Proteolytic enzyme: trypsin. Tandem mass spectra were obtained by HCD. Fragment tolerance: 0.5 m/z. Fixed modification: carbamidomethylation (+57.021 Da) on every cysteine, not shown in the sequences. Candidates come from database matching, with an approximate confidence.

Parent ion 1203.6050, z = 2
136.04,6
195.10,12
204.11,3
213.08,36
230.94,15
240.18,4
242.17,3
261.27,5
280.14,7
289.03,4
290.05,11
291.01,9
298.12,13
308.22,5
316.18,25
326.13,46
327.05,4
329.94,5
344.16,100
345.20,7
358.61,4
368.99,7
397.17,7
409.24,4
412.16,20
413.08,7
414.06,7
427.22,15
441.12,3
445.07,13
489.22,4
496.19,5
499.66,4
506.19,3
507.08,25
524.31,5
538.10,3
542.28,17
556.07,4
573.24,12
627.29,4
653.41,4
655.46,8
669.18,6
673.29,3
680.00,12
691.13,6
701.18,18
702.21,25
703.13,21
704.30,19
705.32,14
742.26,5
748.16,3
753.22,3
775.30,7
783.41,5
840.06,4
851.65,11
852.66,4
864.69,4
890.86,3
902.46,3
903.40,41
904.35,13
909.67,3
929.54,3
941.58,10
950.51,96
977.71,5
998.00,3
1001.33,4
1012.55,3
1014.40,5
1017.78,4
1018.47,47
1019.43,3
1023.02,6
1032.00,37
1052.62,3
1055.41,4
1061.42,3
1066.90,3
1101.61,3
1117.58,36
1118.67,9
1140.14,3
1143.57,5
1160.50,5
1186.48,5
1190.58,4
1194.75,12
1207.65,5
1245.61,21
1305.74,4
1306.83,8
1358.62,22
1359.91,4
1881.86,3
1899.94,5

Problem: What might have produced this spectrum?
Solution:
#1 [+42.0106]-STLYPSLEDLKVDQAMQAQAR, 99%

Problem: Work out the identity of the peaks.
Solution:
445.07 y4
573.24 y5
704.30 y6
775.30 y7
903.40 y8
1018.47 y9
1117.58 y10
1245.61 y11
1358.62 y12
680.00 y12(2+)
1899.94 y17
950.51 y17(2+)
1032.00 y18(2+)
230.94 b2
344.16 b3
507.08 b4
427.22 y4-H2O
1001.33 y9-NH3
1881.86 y17-H2O
941.58 y17-H2O(2+)
213.08 b2-H2O
326.13 b3-H2O
489.22 b4-H2O
673.29 b6-H2O
1143.57 b10-H2O
316.18 a3
1194.75 p-H2O(2+)
136.04 immonium Y
904.35 y8 isotope
1019.43 y9 isotope
1118.67 y10 isotope

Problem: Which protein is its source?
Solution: PDZ domain-containing protein (A0A8D0UY02), residues 2 to 22; it is shared, with other genes numbering 3.

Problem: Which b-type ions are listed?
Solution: b2, b3 and b4.

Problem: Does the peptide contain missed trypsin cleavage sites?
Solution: 1; cleavage was missed after K11.

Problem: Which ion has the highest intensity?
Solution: The peak at m/z 344.16 is assigned to b3, which represents the first 3 residues (STL), charge 1+.